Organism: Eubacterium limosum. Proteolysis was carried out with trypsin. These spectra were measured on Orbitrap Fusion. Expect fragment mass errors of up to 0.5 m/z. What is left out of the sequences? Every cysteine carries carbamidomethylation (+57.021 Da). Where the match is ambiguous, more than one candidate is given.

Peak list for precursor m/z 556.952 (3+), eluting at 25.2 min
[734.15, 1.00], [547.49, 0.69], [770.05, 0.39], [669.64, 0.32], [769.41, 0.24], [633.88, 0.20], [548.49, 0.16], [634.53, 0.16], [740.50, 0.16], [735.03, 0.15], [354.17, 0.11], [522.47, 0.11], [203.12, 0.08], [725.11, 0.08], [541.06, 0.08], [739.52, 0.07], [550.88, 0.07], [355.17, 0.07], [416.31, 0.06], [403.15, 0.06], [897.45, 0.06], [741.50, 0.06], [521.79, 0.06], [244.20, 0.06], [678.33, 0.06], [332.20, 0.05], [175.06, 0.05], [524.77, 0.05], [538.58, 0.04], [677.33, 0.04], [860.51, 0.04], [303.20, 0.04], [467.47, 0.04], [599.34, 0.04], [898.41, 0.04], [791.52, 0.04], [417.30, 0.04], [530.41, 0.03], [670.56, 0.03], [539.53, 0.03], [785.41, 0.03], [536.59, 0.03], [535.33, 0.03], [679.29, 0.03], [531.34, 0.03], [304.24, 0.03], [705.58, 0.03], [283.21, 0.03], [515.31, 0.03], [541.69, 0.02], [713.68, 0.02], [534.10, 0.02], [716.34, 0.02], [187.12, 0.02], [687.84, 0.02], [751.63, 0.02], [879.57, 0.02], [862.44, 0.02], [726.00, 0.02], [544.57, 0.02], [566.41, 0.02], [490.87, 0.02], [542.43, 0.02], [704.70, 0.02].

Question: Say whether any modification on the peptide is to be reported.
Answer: No, none to report.

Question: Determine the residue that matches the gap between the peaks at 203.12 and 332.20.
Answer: Gap 129.08: glutamate (E), residue mass 129.04.

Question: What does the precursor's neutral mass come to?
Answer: From (m/z − 1.00728) × 3 we get 1667.834 Da.

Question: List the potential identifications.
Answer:
  MAEAYGLENHPVIPK - 0.99

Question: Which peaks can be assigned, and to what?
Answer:
m/z 203.12: b2
m/z 244.20: y2
m/z 332.20: b3
m/z 403.15: b4
m/z 467.47: y8²⁺
m/z 633.88: y11²⁺
m/z 669.64: y12²⁺
m/z 734.15: y13²⁺
m/z 769.41: y14²⁺

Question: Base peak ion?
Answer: Peak m/z 734.15 -> y13²⁺: the last 13 residues (EAYGLENHPVIPK), charge 2+.

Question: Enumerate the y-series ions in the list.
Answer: y2, y8, y11, y12, y13 and y14.

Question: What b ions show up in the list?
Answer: b2, b3 and b4.

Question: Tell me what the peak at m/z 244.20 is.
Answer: m/z 244.20 is y2: the last 2 residues (PK), charge 1+.